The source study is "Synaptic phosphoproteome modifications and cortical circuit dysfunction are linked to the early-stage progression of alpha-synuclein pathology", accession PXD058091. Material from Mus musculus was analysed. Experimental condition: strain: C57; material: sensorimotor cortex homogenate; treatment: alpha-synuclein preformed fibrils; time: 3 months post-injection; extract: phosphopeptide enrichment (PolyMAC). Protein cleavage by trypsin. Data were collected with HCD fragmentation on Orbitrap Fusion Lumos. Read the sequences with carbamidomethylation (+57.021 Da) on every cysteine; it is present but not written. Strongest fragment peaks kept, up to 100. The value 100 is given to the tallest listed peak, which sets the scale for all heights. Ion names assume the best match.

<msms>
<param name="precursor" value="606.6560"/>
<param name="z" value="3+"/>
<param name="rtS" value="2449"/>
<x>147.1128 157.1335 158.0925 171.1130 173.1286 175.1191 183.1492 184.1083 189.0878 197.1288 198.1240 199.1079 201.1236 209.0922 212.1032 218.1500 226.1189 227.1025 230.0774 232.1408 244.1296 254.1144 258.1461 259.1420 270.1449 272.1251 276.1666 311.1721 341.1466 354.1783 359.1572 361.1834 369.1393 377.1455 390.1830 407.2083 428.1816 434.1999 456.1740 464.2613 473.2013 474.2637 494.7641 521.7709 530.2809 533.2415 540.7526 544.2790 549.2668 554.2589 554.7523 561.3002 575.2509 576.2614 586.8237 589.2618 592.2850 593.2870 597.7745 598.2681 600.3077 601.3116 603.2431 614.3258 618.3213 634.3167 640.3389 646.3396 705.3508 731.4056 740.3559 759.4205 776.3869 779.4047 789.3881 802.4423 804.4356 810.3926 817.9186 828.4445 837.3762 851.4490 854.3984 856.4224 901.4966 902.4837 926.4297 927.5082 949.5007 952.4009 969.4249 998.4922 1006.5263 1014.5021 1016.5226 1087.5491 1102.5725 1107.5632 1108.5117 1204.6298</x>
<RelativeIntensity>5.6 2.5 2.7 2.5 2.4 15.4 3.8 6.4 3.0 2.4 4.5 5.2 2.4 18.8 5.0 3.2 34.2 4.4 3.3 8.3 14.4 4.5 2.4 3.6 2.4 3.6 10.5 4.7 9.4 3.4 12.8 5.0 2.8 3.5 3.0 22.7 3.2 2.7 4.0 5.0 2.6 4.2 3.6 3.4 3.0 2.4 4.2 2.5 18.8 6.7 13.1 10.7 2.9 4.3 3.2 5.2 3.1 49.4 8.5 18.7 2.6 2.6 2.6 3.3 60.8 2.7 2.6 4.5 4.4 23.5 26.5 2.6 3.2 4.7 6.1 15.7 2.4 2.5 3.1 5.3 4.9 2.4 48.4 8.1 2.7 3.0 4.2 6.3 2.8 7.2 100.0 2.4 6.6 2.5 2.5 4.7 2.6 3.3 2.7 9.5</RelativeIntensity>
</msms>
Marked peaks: 175.1191 y1 +R | 232.1408 y2 +G | 361.1834 y3 +E | 474.2637 y4 +I | 561.3002 y5 +S | 618.3213 y6 +G | 731.4056 y7 +L | 802.4423 y8 +A | 1006.5263 y10 +GF | 1204.6298 y12 +PT | 244.1296 b2 +DK | 614.3258 b5 +QNK | 1016.5226 b9 | 1087.5491 b10 +A | 544.2790 b10 2+ | 158.0925 y1-NH3 | 600.3077 y6-H2O | 494.7641 y10-H2O 2+ | 779.4047 y15-NH3 2+ | 226.1189 b2-H2O | 227.1025 b2-NH3 | 354.1783 b3-H2O | 258.1461 int LGS
Interpretation: DKQNKPTGFALGSIEGR
Certainty: 99%
Mods: none | Theoretical neutral mass: 1816.9432 Da | Precursor mass error: +1.7 ppm | Matched intensity: 29% | Cleavages seen: 11 of 16 | Measured neutral mass: 1816.946 Da | Order not fixed by the main ion series: D1-K2, Q3-K5, P6-T7, G8-F9
Looks chimeric with: DKDNFWMTR, charge 2, m/z 606.78; its peaks: 276.1666 y2 | 359.1572 b3 | 407.2083 y3 | 473.2013 b4 | 593.2870 y4 | 740.3559 y5 | 854.3984 y6 | 969.4249 y7